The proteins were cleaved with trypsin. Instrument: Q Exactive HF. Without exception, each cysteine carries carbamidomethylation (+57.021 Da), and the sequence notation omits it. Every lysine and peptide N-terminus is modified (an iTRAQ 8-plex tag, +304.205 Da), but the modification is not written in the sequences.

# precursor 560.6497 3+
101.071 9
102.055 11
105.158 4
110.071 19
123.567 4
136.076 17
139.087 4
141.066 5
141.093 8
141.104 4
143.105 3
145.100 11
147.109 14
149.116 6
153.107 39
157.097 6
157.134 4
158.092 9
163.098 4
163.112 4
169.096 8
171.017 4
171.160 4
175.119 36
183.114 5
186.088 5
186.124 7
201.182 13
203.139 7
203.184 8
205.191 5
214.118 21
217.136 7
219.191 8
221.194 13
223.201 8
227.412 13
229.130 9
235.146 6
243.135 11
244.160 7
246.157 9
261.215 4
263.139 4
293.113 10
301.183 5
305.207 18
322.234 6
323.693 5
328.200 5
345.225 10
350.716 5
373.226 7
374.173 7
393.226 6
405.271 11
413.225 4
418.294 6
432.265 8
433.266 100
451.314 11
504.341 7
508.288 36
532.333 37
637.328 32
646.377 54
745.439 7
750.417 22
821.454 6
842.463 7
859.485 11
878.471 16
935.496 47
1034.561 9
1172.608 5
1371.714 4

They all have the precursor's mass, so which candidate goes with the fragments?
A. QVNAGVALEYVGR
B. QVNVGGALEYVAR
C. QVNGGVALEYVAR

B, sequence QVNVGGALEYVAR. Matched fragment ions of the b and y series: 5 for A, 15 for B and 12 for C.

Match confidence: 99%
Fragment annotation: 175.119 [y1], 246.157 [y2], 345.225 [y3], 508.288 [y4], 637.328 [y5], 750.417 [y6], 821.454 [y7], 878.471 [y8], 935.496 [y9], 1034.561 [y10], 433.266 [b1], 532.333 [b2], 646.377 [b3], 745.439 [b4], 859.485 [b6], 158.092 [y1-17], 229.130 [y2-17], 328.200 [y3-17], 842.463 [b6-17], 405.271 [a1], 504.341 [a2], 157.097 [int. VG], 186.088 [int. GGA], 186.124 [int. VN-28], 214.118 [int. VN], 235.146 [int. YV-28], 243.135 [int. LE], 263.139 [int. YV], 293.113 [int. EY], 101.071 [imm Q], 102.055 [imm E], 136.076 [imm Y]